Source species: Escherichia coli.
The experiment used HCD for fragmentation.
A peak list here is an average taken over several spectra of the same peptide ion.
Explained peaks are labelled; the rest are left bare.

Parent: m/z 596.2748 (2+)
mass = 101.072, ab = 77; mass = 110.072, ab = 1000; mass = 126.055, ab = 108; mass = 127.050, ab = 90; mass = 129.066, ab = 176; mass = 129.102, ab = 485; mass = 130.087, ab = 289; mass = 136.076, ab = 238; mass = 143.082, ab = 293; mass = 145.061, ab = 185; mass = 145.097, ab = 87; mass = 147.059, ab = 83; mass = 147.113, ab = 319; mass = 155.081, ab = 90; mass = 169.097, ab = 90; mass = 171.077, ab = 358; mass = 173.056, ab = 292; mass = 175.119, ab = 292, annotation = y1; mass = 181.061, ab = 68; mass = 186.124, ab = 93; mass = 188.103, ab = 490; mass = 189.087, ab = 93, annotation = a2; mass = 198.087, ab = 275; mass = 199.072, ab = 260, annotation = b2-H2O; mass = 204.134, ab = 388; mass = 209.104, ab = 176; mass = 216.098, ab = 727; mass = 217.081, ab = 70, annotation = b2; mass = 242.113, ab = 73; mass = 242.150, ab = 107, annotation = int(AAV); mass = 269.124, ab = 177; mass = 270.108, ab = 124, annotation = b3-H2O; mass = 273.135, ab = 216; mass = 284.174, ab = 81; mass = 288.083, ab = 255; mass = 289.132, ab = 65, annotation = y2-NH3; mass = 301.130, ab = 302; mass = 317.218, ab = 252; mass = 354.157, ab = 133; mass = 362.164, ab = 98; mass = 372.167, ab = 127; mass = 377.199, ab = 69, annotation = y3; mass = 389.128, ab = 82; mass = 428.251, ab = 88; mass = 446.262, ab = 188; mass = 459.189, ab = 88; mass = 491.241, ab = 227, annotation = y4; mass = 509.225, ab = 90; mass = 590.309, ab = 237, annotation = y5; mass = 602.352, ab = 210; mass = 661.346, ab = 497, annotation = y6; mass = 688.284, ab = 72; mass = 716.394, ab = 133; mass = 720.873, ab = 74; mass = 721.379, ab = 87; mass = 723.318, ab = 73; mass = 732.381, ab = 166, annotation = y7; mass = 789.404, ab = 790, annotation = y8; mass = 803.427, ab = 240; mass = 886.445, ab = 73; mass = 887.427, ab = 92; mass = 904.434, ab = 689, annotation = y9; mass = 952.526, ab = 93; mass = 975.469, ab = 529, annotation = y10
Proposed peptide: N[Deamidated]TADGAAVNAMR
Match probability: 0.99
Alternative assignments: none
PTMs: deamidation on N1 | Molecular formula: C46H78N16O19S | Calculated monoisotopic mass: 1190.5350 Da